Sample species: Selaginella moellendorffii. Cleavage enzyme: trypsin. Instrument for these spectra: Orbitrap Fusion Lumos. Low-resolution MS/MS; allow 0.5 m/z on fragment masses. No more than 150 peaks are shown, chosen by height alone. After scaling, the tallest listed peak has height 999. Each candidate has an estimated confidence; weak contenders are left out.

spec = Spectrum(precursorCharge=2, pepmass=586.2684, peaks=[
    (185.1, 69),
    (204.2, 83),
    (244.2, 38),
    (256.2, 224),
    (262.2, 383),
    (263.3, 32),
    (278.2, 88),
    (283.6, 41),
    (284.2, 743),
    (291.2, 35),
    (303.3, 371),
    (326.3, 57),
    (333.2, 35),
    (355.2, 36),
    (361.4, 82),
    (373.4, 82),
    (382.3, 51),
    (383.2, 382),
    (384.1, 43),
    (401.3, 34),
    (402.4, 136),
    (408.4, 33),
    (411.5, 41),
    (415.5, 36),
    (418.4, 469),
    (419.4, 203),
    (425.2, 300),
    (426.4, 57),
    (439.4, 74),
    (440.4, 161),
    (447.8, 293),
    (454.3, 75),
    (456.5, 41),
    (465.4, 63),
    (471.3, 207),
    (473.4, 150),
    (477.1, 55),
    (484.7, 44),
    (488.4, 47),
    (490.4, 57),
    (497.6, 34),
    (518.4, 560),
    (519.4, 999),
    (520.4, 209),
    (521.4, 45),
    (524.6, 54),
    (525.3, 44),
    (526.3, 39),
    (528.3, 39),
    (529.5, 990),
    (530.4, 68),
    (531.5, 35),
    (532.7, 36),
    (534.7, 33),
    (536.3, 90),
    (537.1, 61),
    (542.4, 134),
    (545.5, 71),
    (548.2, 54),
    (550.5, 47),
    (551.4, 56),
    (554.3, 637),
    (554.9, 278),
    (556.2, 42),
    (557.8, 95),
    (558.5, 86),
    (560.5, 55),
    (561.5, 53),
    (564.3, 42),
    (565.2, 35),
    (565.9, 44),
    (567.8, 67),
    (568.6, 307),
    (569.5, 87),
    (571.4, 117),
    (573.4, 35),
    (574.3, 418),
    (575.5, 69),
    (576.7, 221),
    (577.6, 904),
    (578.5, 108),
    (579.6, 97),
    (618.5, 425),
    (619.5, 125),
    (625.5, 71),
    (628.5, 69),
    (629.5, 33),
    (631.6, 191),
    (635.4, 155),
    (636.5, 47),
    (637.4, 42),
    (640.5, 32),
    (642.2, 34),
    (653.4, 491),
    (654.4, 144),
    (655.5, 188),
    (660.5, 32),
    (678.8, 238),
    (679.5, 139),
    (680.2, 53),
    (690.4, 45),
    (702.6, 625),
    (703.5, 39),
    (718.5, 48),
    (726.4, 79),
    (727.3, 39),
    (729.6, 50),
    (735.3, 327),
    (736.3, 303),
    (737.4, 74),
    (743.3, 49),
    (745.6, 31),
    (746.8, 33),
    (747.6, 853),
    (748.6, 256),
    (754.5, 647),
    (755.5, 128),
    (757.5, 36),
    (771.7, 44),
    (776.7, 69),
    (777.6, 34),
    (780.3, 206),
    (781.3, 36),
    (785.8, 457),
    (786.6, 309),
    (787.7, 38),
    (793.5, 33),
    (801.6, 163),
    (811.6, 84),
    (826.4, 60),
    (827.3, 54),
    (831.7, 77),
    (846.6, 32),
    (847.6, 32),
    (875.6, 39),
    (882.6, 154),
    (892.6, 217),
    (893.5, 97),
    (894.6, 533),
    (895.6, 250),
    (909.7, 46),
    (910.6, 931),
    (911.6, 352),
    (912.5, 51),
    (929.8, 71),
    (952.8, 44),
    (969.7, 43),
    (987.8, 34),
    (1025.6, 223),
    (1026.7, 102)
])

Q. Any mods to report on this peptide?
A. Yes (oxidation on M4).

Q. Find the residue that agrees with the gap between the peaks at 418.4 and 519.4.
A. Spacing 101.0 -> threonine (T), residue mass 101.0.

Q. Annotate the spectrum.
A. y2 +DK at 262.2, y3 +V at 361.4, y4 +G at 418.4, y5 +T at 519.4, y6 +V at 618.5, y7 +E at 747.6, y8 +M(+15.99) at 894.6, y8++ at 447.8, y9++ +Y at 529.5, b3 +GGY at 278.2, b4 +M(+15.99) at 425.2, b5 +E at 554.3, b6 +V at 653.4, b7 +T at 754.5, b8 +G at 811.6, b9 +V at 910.6, b10 +D at 1025.6, y4-NH3 at 401.3, b5-H2O at 536.3, b6-H2O at 635.4, b8-H2O at 793.5, b9-H2O at 892.6, precursor-H2O++ at 577.6, b4 isotope at 426.4, y5 isotope at 520.4, y6 isotope at 619.5, b6-H2O isotope at 636.5, b6 isotope at 654.4, y7 isotope at 748.6, b7 isotope at 755.5, b9-H2O isotope at 893.5, y8 isotope at 895.6, b9 isotope at 911.6, b10 isotope at 1026.7

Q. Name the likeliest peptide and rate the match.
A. GGYM(+15.99)EVTGVDK
Match confidence: 0.99
Runners-up: none found

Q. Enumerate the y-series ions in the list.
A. y2, y3, y4, y5, y6, y7, y8 and y9.

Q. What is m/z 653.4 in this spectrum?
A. The ion at m/z 653.4 is b6, corresponding to the first 6 residues (GGYMEV), charge 1+.